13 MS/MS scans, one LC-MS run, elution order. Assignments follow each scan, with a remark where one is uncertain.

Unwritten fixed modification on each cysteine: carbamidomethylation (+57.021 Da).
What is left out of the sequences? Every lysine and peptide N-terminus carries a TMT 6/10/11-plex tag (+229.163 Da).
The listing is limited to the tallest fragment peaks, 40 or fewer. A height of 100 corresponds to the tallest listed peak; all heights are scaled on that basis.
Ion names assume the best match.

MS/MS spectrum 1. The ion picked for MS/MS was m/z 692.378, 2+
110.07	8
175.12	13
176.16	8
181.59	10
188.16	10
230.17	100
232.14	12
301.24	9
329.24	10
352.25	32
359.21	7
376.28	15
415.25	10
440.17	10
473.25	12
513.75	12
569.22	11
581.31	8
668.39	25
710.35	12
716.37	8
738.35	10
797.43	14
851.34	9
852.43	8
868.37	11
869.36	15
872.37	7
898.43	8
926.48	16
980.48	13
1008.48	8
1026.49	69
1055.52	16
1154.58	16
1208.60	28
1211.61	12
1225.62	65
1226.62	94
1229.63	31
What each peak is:
ion	m/z
y1	376.28
y5	797.43
y6	926.48
y7	1055.52
b1	329.24
b4	738.35
b7	1008.48
a1	301.24
a4	710.35
a7	980.48
cleaved tag	230.17
ID: VEEEAAQK with a sodium ion in place of a proton (+21.982 Da); the site is not settled - tentative
Measured neutral mass: 1382.741 Da

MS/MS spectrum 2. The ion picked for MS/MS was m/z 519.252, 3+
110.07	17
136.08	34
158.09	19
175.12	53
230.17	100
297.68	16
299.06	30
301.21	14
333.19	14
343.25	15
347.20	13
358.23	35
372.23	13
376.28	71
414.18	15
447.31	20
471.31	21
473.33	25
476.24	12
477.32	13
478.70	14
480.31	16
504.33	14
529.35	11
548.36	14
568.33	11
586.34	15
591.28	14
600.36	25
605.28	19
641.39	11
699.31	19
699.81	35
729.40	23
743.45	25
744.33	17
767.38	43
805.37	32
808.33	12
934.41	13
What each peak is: none
ID: none found
Measured neutral mass: 1554.734 Da

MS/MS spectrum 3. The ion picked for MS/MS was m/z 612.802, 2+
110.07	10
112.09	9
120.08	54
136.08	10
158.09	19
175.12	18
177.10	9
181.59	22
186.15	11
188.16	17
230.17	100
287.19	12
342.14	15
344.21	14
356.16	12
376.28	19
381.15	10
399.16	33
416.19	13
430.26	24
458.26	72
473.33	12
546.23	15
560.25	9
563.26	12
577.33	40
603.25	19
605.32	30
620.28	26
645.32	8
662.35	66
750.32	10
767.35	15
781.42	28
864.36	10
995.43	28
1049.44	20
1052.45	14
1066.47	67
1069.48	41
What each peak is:
ion	m/z
y1	175.12
y4	416.19
y5	563.26
y6	620.28
y7	767.35
b1	287.19
b2	344.21
b3	458.26
b4	605.32
b5	662.35
y1-NH3	158.09
y3-NH3	342.14
y4-NH3	399.16
y5-NH3	546.23
y6-NH3	603.25
y7-NH3	750.32
y8-NH3	864.36
b5-NH3	645.32
a3	430.26
a4	577.33
imm(R-NH3)	112.09
imm(F)	120.08
cleaved tag	230.17
ID: GGNFGFGDS[-18.0106]R - tentative; else GGNFGFGD[-18.0106]SR - speculative
The site of the modification is ambiguous.
Measured neutral mass: 1223.589 Da

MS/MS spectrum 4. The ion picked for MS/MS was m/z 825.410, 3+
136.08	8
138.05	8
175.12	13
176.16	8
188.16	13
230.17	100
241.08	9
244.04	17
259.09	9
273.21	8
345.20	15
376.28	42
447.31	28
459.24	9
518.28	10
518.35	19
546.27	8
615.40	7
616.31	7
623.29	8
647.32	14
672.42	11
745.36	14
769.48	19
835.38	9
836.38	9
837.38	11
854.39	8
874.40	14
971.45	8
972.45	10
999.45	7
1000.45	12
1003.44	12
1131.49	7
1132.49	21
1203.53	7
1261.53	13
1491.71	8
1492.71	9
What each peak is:
ion	m/z
y1	175.12
b3	616.31
b4	745.36
b5	874.40
b6	1003.44
b7	1132.49
b8	1261.53
cleaved tag	230.17
ID: EEQEEEEEGSWRLGAGPRR picked at isotope +1 - good
Modifications: only the fixed ones
Share of listed intensity explained: 34%
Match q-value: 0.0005
Measured neutral mass: 2473.208 Da (M+1 peak)

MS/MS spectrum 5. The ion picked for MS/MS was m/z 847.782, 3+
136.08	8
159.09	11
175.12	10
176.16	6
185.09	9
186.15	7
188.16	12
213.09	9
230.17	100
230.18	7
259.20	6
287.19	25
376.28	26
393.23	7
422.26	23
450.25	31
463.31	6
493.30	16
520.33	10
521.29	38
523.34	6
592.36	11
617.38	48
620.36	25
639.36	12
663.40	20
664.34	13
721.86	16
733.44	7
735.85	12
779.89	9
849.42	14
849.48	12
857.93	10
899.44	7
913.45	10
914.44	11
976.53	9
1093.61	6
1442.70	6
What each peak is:
ion	m/z
y1	376.28
y2	463.31
y3	520.33
y4	617.38
b1	287.19
b2	450.25
b3	521.29
b4	620.36
b5	733.44
b8	976.53
a1	259.20
a2	422.26
a3	493.30
a4	592.36
imm(Y)	136.08
cleaved tag	230.17
ID: GYAVLGGEAGSQEVQQVPGSK with a sodium ion in place of a proton (+21.982 Da) (unlocalised) - good
Measured neutral mass: 2540.324 Da

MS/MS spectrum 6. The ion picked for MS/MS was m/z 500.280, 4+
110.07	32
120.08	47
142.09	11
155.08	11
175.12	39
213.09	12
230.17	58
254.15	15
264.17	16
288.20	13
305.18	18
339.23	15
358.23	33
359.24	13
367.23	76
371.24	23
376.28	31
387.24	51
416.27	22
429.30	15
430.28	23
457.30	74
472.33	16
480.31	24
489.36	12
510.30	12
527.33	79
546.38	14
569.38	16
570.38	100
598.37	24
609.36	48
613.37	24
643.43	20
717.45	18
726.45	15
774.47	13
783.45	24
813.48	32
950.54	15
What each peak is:
ion	m/z
y1	175.12
y2	288.20
y3	371.24
y5	613.37
y6	726.45
y7	813.48
y8	950.54
b1	367.23
b2	480.31
b3	609.36
b3^2	305.18
a1	339.23
imm(H)	110.07
cleaved tag	230.17
ID: HLEINPDHSIIET[-18.0106]LR - good
Modifications: dehydration on T13
Share of listed intensity explained: 37%
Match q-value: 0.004
Measured neutral mass: 1997.091 Da

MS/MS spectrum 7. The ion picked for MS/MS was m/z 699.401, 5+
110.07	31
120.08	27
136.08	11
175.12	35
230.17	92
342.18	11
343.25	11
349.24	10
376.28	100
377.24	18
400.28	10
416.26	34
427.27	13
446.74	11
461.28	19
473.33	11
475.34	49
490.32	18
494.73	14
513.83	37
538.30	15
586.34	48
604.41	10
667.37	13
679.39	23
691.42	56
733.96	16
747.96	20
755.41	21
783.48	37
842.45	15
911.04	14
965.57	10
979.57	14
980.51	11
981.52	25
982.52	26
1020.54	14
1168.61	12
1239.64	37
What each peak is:
ion	m/z
y1	376.28
y2	475.34
b5^2	513.83
b8^2	691.42
b8^3	461.28
b9^2	747.96
b10^2	783.48
b13^2	911.04
b14^2	979.57
y19-NH3^2	1168.61
int PPF	342.18
imm(H)	110.07
imm(F)	120.08
cleaved tag	230.17
ID: RKPADLQNLAPGTHPPFITFNNEVK picked at isotope +1 - good
Modifications: only the fixed ones
Share of listed intensity explained: 52%
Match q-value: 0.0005
Protein: Chloride intracellular channel protein (CLIC4, A0A0B8RZN4)
Residues: 61-85
Species: Sus scrofa
Measured neutral mass: 3491.969 Da (M+1 peak)

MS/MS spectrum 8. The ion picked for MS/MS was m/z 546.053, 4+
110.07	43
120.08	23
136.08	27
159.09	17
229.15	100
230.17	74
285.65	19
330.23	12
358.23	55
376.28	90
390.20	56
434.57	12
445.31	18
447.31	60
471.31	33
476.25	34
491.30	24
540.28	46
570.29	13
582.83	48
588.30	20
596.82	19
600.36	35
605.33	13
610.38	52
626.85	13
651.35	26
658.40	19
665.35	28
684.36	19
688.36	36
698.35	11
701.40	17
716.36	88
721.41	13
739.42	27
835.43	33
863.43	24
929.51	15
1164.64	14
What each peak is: none
ID: no confident match
Measured neutral mass: 2180.183 Da

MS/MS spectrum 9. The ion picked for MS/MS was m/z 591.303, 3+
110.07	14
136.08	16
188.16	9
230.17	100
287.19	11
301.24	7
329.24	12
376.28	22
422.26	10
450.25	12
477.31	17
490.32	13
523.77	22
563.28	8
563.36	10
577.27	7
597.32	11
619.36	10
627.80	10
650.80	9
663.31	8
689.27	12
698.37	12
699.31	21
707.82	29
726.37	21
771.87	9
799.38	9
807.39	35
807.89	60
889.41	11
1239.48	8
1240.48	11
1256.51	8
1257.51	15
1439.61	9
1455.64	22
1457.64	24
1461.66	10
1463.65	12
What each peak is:
ion	m/z
y1	376.28
y2	490.32
y3	619.36
y6^2	523.77
b1	287.19
b2	450.25
b3	597.32
b4	726.37
a2	422.26
a4	698.37
imm(Y)	136.08
cleaved tag	230.17
ID: GYFEYIEENK + a sodium ion in place of a proton (+21.982 Da) (site open) - good
Measured neutral mass: 1770.887 Da

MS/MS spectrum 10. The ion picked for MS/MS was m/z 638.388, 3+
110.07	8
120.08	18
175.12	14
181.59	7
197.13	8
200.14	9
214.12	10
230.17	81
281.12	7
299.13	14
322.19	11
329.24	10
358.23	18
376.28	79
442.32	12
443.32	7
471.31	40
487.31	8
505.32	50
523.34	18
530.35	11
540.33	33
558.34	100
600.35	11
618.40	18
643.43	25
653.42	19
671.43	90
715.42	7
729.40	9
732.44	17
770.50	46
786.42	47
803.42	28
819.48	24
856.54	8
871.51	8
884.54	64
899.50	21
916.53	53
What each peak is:
ion	m/z
y1	376.28
y2	505.32
y3	618.40
y4	732.44
y5	819.48
y6	916.53
b2	358.23
b3	471.31
b4	558.34
b5	671.43
b6	770.50
b7	884.54
y2-H2O	487.31
y4-NH3	715.42
y6-NH3	899.50
b4-H2O	540.33
b5-H2O	653.42
a3	443.32
a4	530.35
a5	643.43
a7	856.54
int VN	214.12
int PSN-H2O	281.12
int PSN	299.13
cleaved tag	230.17
ID: GALSIVNLPSNLEK - firm
Modifications: only the fixed ones
Share of listed intensity explained: 80%
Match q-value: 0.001
Measured neutral mass: 1912.142 Da

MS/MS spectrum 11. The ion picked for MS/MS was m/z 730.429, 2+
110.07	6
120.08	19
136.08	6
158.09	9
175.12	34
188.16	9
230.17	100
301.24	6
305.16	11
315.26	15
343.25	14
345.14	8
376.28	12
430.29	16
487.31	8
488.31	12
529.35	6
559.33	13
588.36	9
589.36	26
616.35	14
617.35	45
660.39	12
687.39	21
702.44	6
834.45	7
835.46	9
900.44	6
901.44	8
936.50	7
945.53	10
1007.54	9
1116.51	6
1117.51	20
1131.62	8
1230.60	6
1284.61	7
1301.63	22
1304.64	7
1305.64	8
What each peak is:
ion	m/z
y1	175.12
y11	1131.62
b2	430.29
b3	529.35
b4	660.39
b7	945.53
y1-NH3	158.09
a1	301.24
cleaved tag	230.17
ID: VTVMVGELVGAR - firm
Modifications: only the fixed ones
Share of listed intensity explained: 35%
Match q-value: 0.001
Protein: Nucleolar protein 58 (NOP58, A0A0B8RSI3)
Residues: 286-297
Species: Sus scrofa
Measured neutral mass: 1458.843 Da

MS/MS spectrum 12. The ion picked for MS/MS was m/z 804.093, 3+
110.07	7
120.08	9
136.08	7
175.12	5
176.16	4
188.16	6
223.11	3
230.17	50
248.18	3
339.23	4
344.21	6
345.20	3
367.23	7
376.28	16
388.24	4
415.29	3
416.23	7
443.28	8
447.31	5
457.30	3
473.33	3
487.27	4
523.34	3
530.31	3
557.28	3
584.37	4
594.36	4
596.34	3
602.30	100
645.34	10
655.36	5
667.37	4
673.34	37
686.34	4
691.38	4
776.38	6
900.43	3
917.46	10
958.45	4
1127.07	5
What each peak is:
ion	m/z
y1	376.28
y2	523.34
b1	367.23
b3	596.34
b4	667.37
b10-H2O^2	686.34
a1	339.23
imm(H)	110.07
imm(F)	120.08
cleaved tag	230.17
ID: HTQAVEELTEQLEQFK + a sodium ion in place of a proton (+21.982 Da) (site open) - tentative
Measured neutral mass: 2409.257 Da

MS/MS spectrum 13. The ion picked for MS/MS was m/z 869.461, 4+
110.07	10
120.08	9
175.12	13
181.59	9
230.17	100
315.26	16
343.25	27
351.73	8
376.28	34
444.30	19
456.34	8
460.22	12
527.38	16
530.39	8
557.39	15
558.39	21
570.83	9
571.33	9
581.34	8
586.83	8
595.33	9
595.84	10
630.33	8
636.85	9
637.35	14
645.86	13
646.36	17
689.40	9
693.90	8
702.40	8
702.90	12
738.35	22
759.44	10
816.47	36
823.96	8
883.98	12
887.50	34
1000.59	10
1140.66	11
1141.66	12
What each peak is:
ion	m/z
y1	175.12
b1	343.25
b2	456.34
b3	527.38
b6	816.47
b7	887.50
b8	1000.59
a1	315.26
imm(H)	110.07
cleaved tag	230.17
ID: LLASSDALAQISEDKPYAELWM[+15.9949]GTHPR picked at isotope +1 - fair; else LLASSDALAQISEDKPYAELWMGTHP[+15.9949]R picked at isotope +1 - speculative; else LLASSDALAQISEDKP[+15.9949]YAELWMGTHPR picked at isotope +1 - speculative
The site of the modification is ambiguous.
Measured neutral mass: 3473.815 Da (M+1 peak)

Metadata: The sample derives from Sus scrofa domesticus. Lung proteins extracted by boiling in SDS/NP-40 lysis buffer, BCA and in-gel quantitation, TMT 11-plex labelling, peptide fractionation, Orbitrap LC-MS with MS2, SPS-MS3 or RTS-MS3 acquisition. Proteolysis was carried out with trypsin. MS2 spectra: HCD, acquired on Orbitrap Fusion Lumos.